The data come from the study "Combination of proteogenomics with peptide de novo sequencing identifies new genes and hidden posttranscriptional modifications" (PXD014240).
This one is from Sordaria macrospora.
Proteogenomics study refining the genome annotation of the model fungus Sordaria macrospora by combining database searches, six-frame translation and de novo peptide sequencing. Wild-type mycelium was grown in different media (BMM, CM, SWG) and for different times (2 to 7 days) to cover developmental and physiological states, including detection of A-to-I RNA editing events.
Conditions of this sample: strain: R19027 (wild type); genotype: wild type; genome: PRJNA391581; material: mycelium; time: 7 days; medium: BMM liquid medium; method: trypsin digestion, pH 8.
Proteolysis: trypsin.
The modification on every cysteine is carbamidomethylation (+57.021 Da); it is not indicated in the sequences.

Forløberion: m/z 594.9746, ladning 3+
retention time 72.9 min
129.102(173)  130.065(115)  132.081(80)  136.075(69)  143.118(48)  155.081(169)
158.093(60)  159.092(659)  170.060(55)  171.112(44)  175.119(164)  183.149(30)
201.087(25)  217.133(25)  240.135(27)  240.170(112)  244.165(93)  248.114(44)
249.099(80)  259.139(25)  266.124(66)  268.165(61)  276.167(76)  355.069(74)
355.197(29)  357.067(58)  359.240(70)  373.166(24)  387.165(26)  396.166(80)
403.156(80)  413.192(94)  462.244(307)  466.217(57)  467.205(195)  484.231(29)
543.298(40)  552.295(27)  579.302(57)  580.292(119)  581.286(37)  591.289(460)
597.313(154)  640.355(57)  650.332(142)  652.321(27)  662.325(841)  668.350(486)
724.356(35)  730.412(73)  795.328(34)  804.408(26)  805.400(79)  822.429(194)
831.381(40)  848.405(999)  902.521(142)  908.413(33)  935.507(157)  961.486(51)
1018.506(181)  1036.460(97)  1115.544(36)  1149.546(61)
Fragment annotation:
- 175.119: y1 +R
- 276.167: y2 +T
- 462.244: y3 +W
- 591.289: y4 +E
- 662.325: y5 +A
- 848.405: y6 +W
- 961.486: y7 +I
- 1018.506: y8 +G
- 266.124: b2 +QH
- 413.192: b3 +F
- 484.231: b4 +A
- 597.313: b5 +L
- 668.350: b6 +A
- 822.429: b8 +PG
- 935.507: b9 +I
- 158.093: y1-17
- 259.139: y2-17
- 831.381: y6-17
- 248.114: b2-18
- 249.099: b2-17
- 396.166: b3-17
- 466.217: b4-18
- 467.205: b4-17
- 579.302: b5-18
- 580.292: b5-17
- 650.332: b6-18
- 804.408: b8-18
- 805.400: b8-17
- 552.295: b10-18^2
- 640.355: a6
- 143.118: internal GI-28
- 155.081: internal PG
- 171.112: internal GI
- 201.087: internal AE
- 268.165: internal PGI
- 387.165: internal WAE
- 159.092: W immonium
What it could be:
#1 QHFALAPGIWAEWTR (secure, 99%)
PTMs: none | Precursor error: +1.0 ppm | Bonds covered: 13 of 14 | Measured neutral mass: 1781.902 Da